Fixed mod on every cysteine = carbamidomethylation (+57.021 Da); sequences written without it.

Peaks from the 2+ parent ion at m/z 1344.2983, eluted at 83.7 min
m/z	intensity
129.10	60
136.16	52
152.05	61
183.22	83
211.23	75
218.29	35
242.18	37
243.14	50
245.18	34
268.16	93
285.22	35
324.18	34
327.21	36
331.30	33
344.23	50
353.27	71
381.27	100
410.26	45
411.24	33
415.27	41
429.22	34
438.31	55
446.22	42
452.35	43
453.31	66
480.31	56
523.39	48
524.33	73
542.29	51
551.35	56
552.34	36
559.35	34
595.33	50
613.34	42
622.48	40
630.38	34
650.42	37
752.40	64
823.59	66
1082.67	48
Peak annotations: y2+ at 218.29, y3+ at 331.30, y4+ at 446.22, y5+ at 559.35, y6+ at 630.38, y10+ at 1082.67, b3+ at 268.16, b4+ at 381.27, b5+ at 438.31, b6+ at 551.35, b7+ at 650.42, y1-H2O+ at 129.10, a4+ at 353.27, a6+ at 523.39, a7+ at 622.48
Peptide candidates:
  GLPLGLVTNKPTPFVAPLLEALDIAK | 90%
Mods: none | Intensity explained: 39% | Backbone bonds with an ion: 11 of 25 | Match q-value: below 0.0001

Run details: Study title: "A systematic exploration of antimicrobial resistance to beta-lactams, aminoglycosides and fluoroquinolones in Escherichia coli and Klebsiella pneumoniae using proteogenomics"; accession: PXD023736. The sample was obtained from Escherichia coli. Clinical Escherichia coli and Klebsiella pneumoniae isolates were profiled by whole genome sequencing, broth microdilution susceptibility testing and shotgun proteomics to see which antimicrobial resistance proteins can be detected by LC-MS/MS and explain resistance to beta-lactams, aminoglycosides and fluoroquinolones. Protein abundances, including porins, were compared between resistant and susceptible isolates. Enzyme used for proteolysis: trypsin. The spectra come from Orbitrap Fusion Lumos, and fragmentation was by HCD. Fragment tolerance: 0.5 m/z.